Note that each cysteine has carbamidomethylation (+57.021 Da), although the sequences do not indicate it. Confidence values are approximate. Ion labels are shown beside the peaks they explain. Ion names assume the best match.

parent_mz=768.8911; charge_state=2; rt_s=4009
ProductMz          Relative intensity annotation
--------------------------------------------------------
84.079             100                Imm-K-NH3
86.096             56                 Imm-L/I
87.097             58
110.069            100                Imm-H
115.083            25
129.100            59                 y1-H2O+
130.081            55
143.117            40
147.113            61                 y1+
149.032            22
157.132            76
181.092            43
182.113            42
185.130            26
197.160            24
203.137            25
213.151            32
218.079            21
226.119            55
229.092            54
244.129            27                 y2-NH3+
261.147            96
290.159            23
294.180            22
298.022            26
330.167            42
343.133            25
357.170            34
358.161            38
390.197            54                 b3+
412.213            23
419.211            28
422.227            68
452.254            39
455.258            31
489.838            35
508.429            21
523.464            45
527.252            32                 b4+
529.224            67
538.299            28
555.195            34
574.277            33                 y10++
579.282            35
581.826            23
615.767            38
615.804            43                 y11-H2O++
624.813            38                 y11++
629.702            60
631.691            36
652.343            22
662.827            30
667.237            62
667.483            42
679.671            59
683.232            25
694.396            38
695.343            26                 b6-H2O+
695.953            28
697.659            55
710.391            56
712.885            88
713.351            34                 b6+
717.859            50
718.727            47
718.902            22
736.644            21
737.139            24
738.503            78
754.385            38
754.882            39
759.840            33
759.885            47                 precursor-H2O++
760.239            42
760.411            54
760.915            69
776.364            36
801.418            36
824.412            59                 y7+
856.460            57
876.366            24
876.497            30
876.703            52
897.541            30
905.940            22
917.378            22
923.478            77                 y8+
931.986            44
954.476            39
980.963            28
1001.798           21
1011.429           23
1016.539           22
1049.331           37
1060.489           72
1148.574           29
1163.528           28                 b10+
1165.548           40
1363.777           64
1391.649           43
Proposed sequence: (+27.99)-FITHSVSFSEINK
Reliability: 0.50
Neutral mass: 1535.768 Da

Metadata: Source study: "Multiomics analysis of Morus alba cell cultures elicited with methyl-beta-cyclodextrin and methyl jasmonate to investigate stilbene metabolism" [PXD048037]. The sample analysed here came from Morus alba. The sample: material: suspension culture cells; extract: total protein, phenol extraction, tryptic digest; time: 24 h. Protein digestion was performed with trypsin. How were the spectra acquired? On 6550 iFunnel Q-TOF LC/MS, using CID.